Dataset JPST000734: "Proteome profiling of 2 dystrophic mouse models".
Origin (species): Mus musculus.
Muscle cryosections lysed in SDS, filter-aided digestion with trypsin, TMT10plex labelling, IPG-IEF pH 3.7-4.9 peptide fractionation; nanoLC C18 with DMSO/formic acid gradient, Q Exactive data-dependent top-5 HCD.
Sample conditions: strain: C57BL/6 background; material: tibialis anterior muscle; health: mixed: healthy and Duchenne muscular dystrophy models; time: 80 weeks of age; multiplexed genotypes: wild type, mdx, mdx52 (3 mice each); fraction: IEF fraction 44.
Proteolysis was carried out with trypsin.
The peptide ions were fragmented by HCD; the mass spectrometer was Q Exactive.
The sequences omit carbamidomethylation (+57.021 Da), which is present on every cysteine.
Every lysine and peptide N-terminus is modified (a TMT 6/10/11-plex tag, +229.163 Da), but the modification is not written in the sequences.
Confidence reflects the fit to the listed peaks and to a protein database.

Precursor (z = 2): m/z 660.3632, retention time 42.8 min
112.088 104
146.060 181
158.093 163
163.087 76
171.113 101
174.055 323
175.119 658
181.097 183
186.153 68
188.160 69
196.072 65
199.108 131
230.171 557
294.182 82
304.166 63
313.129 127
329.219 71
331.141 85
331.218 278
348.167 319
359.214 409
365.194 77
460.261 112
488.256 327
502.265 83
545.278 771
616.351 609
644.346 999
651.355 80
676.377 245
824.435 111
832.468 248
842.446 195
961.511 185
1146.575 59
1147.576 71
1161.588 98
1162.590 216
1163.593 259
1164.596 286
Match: EEGVPTLW(kyn)R (probable)
Mods: oxidation to kynurenine on W8 | Error: +2.6 ppm | Explained intensity: 77% | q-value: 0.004 | Residues whose order the peaks leave open: P5-T6
Fragment matches:
- 175.119: y_1
- 365.194: y_2
- 676.377: y_5
- 832.468: y_7
- 961.511: y_8
- 359.214: b_1
- 488.256: b_2
- 545.278: b_3
- 644.346: b_4
- 842.446: b_6
- 158.093: y_1-NH3
- 348.167: y_2-NH3
- 824.435: b_6-H2O
- 331.218: a_1
- 460.261: a_2
- 616.351: a_4
- 651.355: p-H2O++
- 171.113: int. PT-CO
- 181.097: int. PT-H2O
- 199.108: int. PT
- 304.166: int. LW(kyn)
- 502.265: int. PTLW(kyn)
- 112.088: imm(R-NH3)
- 230.171: tag ion